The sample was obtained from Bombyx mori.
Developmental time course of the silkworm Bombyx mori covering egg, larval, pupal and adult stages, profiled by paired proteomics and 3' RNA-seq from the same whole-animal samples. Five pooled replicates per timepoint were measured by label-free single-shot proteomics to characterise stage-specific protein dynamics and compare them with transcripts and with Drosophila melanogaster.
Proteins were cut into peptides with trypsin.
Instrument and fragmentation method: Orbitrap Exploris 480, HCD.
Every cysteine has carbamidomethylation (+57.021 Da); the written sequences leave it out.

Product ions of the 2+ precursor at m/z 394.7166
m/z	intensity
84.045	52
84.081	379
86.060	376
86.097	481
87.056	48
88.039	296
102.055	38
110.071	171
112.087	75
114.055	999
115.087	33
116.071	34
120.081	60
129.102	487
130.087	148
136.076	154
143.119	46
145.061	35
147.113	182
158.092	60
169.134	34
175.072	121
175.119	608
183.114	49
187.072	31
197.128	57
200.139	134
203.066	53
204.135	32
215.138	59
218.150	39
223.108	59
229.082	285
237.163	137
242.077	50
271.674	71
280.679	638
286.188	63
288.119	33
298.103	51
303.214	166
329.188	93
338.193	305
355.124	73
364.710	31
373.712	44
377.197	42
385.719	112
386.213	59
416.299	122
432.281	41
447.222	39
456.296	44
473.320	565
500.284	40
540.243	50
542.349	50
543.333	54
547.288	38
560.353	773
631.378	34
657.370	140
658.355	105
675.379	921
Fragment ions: 175.119 -> y1, 303.214 -> y2, 416.299 -> y3, 473.320 -> y4, 237.163 -> y4++, 560.353 -> y5, 280.679 -> y5++, 675.379 -> y6, 338.193 -> y6++, 114.055 -> b1, 229.082 -> b2, 158.092 -> y1-NH3, 286.188 -> y2-NH3, 456.296 -> y4-NH3, 271.674 -> y5-H2O++, 657.370 -> y6-H2O, 658.355 -> y6-NH3, 329.188 -> y6-H2O++, 298.103 -> b3-H2O, 355.124 -> b4-H2O, 86.060 -> a1, 288.119 -> a3, 145.061 -> internal SG, 175.072 -> internal DS-CO, 203.066 -> internal DS, 84.081 -> immonium K-NH3, 86.097 -> immonium L/I, 88.039 -> immonium D, 112.087 -> immonium R-NH3
Top hit: [Acetyl]-ADSGLKR - very strong, 99%
Mods: acetylation on the N-terminus | Formula: C32H57N11O12 | Theoretical neutral mass: 787.4188 Da | Mass error: -0.2 ppm | Explained intensity: 75% | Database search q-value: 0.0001 | Stretches of unproven order: none